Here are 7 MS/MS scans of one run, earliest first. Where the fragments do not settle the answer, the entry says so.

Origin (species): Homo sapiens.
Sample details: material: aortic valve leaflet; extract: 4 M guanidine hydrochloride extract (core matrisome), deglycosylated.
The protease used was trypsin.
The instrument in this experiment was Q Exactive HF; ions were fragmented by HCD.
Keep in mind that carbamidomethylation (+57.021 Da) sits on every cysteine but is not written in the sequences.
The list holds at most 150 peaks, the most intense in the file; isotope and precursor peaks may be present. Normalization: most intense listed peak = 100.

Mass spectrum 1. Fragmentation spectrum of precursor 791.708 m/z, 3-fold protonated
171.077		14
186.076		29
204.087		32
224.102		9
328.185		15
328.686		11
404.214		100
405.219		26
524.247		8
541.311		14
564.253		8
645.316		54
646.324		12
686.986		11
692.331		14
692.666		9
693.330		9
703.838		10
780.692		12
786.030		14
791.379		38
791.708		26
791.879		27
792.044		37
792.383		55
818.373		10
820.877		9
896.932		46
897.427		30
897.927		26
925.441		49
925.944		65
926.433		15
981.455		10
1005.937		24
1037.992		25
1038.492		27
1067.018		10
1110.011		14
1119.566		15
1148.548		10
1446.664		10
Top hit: GPSGPQGP(ox)GGPPGPKGNSGEP(ox)GAP(ox)GSK [unlikely]; alternatively GPSGPQGPGGPP(ox)GPKGNSGEP(ox)GAP(ox)GSK [unlikely]
Assigned peaks for the first candidate: y4 at 404.214 | y7 at 645.316 | y20^2 at 896.932 | y21^2 at 925.441 | y23^2 at 1037.992 | y25^2 at 1110.011 | b6 at 524.247 | b3-H2O at 224.102 | prec-NH3^3 at 786.030 | prec^3 at 791.708 | int GP(ox) at 171.077 | y4 iso1 at 405.219 | y7 iso1 at 646.324 | prec^3 iso1 at 792.044 | prec^3 iso2 at 792.383 | y20^2 iso1 at 897.427 | y20^2 iso2 at 897.927 | y21^2 iso1 at 925.944 | y23^2 iso1 at 1038.492

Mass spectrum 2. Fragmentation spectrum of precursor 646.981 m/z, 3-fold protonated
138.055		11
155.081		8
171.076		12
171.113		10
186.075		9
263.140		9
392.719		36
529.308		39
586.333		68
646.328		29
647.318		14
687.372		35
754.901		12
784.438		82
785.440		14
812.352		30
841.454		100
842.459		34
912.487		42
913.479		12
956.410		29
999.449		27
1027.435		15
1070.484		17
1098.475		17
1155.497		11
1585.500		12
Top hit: GERGP(ox)P(ox)GESGAAGPTGPIGSR [unlikely]
Assigned peaks: y5 at 529.308 | y6 at 586.333 | y7 at 687.372 | y8 at 784.438 | y8^2 at 392.719 | y9 at 841.454 | y10 at 912.487 | b8 at 812.352 | b10 at 956.410 | b11 at 1027.435 | b12 at 1098.475 | b13 at 1155.497 | a11 at 999.449 | a12 at 1070.484 | int GP at 155.081 | int GP(ox) at 171.076 | int IG at 171.113 | y8 iso1 at 785.440 | y9 iso1 at 842.459

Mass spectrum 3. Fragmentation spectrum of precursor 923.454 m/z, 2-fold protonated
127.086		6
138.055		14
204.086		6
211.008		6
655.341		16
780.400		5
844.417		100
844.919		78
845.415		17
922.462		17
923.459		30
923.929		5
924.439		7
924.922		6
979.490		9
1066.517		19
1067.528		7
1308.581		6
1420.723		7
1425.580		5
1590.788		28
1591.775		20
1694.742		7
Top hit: TGPP(ox)GPSGISGPP(ox)GPP(ox)GP(ox)AGK [unlikely]; alternatively TGPP(ox)GPSGISGPP(ox)GP(ox)P(ox)GPAGK [unlikely]
Assigned peaks for the first candidate: y7 at 655.341 | y11 at 979.490 | y12 at 1066.517 | y16 at 1420.723 | y18 at 1590.788 | y19^2 at 844.417 | b9 at 780.400 | prec^2 at 923.459 | y19^2 iso1 at 844.919 | y19^2 iso2 at 845.415 | y12 iso1 at 1067.528

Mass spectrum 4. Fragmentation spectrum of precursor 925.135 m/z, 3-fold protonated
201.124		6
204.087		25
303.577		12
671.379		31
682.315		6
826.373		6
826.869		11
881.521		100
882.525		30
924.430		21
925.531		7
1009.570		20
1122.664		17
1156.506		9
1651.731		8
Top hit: GEAGHP(ox)GPP(ox)GPP(ox)GP(ox)PGEVIQPLPIQASR [unlikely]; alternatively GEAGHP(ox)GP(ox)P(ox)GPPGPP(ox)GEVIQPLPIQASR [unlikely]
Assigned peaks for the first candidate: y6 at 671.379 | y8 at 881.521 | y9 at 1009.570 | y10 at 1122.664 | b13 at 1156.506 | b18 at 1651.731 | b18^2 at 826.373 | b18^2 iso1 at 826.869 | y8 iso1 at 882.525

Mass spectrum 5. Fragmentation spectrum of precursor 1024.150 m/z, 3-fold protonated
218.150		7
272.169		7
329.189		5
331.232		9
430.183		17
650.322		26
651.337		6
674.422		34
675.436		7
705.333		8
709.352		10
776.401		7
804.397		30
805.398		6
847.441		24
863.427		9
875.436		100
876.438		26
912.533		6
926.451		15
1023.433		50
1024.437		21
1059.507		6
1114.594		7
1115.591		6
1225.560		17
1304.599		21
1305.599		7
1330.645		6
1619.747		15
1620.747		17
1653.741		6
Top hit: RGQFESVAPSQNFSDSSESDTHPFVIAK selected as M+3 [likely]; alternatively RGQFESVAPSQN(deam)FSDSSESDTHPFVIAK selected as M+2 [unlikely]; alternatively RGQFESVAPSQ(deam)NFSDSSESDTHPFVIAK selected as M+2 [unlikely]
Assigned peaks for the first candidate: y2 at 218.150 | y3 at 331.232 | y6 at 674.422 | y8 at 912.533 | y10 at 1114.594 | y12 at 1330.645 | y13^2 at 709.352 | y15 at 1619.747 | y23^2 at 1225.560 | b6 at 705.333 | b7 at 804.397 | b8 at 875.436 | b10 at 1059.507 | a7 at 776.401 | a8 at 847.441 | b7 iso1 at 805.398 | b8 iso1 at 876.438 | y10 iso1 at 1115.591 | y15 iso1 at 1620.747

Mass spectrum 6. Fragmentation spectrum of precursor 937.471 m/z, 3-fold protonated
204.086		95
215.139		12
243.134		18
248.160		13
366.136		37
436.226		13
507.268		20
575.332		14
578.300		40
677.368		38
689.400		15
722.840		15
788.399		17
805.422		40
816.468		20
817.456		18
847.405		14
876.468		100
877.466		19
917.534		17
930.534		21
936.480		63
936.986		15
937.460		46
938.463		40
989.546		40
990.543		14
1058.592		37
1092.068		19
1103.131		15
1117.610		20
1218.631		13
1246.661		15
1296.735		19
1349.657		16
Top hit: LEPVHLQLQCMSQEQLAQVAAN(deam)ATK selected as M+2 [possible]; alternatively LEPVHLQLQCMSQEQLAQ(deam)VAANATK selected as M+2 [unlikely]; alternatively LEPVHLQLQCMSQEQ(deam)LAQVAANATK selected as M+2 [unlikely]; alternatively LEPVHLQLQCMSQEQLAQVAANATK selected as M+3 [unlikely]
Assigned peaks for the first candidate: y2 at 248.160 | b2 at 243.134 | b6 at 689.400 | b7 at 817.456 | b8 at 930.534 | b9 at 1058.592 | b10 at 1218.631 | b11 at 1349.657 | b14^2 at 847.405 | a2 at 215.139 | int PVHLQ at 575.332

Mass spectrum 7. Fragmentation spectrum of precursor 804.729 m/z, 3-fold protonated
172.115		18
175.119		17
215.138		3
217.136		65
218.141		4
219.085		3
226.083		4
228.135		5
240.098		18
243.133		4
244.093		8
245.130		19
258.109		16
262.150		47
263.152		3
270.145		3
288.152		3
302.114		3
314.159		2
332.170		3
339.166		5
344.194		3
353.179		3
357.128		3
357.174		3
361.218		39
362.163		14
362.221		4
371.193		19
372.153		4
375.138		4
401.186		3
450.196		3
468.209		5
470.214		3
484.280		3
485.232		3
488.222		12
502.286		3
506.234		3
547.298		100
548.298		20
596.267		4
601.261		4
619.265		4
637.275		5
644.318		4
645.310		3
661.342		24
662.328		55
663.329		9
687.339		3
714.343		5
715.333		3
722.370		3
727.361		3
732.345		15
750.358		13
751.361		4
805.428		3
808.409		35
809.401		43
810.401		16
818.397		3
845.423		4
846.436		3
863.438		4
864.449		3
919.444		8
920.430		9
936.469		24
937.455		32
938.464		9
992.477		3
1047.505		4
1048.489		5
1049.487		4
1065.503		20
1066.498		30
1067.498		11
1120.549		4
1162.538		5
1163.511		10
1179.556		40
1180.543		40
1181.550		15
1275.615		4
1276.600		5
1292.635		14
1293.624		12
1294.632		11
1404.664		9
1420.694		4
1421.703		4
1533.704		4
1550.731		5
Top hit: MLN(deam)TSSLLEQLNEQFNWVSR selected as M+2 [possible]; alternatively MLNTSSLLEQ(deam)LNEQFNWVSR selected as M+2 [unlikely]; alternatively MLNTSSLLEQLNEQFN(deam)WVSR selected as M+2 [unlikely]; alternatively MLNTSSLLEQLNEQFNWVSR selected as M+3 [unlikely]
Assigned peaks for the first candidate: y1 at 175.119 | y2 at 262.150 | y3 at 361.218 | y4 at 547.298 | y5 at 661.342 | y6 at 808.409 | y7 at 936.469 | y8 at 1065.503 | y9 at 1179.556 | y10 at 1292.635 | y11 at 1420.694 | b2 at 245.130 | y3-NH3 at 344.194 | y5-NH3 at 644.318 | y7-NH3 at 919.444 | y8-H2O at 1047.505 | y8-NH3 at 1048.489 | y10-NH3 at 1275.615 | a2 at 217.136 | int LE-CO at 215.138 | int NE-H2O at 226.083 | int LN at 228.135 | int EQ-H2O at 240.098 | int LE at 243.133 | int NE at 244.093 | int EQ at 258.109 | int LNE-H2O at 339.166 | int LEQ-H2O at 353.179 | int LNE at 357.174 | int LEQ at 371.193 | int NEQ at 372.153 | int LLEQ at 484.280 | int EQLN at 485.232 | a2 iso1 at 218.141 | y2 iso1 at 263.152 | y3 iso1 at 362.221 | y4 iso1 at 548.298 | y8-NH3 iso1 at 1049.487 | y8 iso1 at 1066.498 | y8 iso2 at 1067.498 | y11 iso1 at 1421.703